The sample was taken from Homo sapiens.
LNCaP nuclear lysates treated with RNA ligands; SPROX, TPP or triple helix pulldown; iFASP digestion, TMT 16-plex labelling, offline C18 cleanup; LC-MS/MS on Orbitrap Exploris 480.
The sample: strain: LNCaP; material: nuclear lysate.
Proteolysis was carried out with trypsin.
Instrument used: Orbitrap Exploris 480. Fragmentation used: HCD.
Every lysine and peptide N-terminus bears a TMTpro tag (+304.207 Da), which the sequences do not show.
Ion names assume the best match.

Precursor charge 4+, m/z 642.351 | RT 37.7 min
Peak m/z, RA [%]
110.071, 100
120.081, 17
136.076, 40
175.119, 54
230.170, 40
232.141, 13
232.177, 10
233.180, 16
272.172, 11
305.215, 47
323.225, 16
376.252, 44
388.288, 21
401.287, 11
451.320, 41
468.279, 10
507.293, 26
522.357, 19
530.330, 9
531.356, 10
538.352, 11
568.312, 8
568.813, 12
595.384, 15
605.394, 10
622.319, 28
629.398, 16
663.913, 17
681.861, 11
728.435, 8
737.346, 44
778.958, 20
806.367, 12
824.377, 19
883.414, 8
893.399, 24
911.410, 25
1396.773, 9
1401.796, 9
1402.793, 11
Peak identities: 175.119 y1; 401.287 y3; 530.330 y4; 629.398 y5; 531.356 y6++; 595.384 y7++; 663.913 y8++; 728.435 y9++; 778.958 y10++; 376.252 b1; 507.293 b2; 622.319 b3; 737.346 b4; 824.377 b5; 911.410 b6; 806.367 b5-H2O; 893.399 b6-H2O; 883.414 a6; 110.071 imm. H; 305.215 intact tag
Best candidate: AMDDSSVTEHQKVELLR (99%)
Formula: C97[13C]14H186N26[15N]4O36S; Theoretical neutral mass: 2565.3718 Da; Bond coverage: 15 of 16; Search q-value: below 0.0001; Protein: Carnitine O-acetyltransferase (CRAT, P43155); Taxon: Homo sapiens